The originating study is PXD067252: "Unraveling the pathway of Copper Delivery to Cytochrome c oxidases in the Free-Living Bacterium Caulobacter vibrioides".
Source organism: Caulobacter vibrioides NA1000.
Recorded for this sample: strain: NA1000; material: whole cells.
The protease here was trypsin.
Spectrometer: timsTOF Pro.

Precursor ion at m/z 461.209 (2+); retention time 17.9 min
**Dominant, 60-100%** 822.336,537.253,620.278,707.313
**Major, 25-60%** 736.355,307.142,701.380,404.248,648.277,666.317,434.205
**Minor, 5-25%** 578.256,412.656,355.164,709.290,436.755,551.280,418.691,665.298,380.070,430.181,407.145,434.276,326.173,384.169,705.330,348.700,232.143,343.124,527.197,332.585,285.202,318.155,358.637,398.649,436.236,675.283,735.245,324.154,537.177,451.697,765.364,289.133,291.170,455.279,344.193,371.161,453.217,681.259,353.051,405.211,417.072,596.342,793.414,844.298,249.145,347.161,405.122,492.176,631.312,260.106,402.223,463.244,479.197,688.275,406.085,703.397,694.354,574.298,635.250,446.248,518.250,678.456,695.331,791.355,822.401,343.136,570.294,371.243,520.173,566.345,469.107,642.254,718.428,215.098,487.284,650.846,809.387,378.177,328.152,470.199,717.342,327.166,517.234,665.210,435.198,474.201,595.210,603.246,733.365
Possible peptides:
1. VDSWSDGR | very strong, 99%
Elemental formula: C38H56N12O15
Backbone bonds with an ion: 6 of 7
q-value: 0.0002
From protein: Penicillin-binding protein (CCNA_02190, A0A0H3CA22)
Species: Caulobacter vibrioides
Precursor neutral mass: 920.403 Da
Residues whose order the peaks leave open: G7-R8
What each peak is: y7+ = 822.336, y5+ = 620.278, y6+ = 707.313, y4+ = 434.205, y2+ = 232.143, y3+ = 347.161, b4-H2O+ = 470.199, y5-NH3+ = 603.246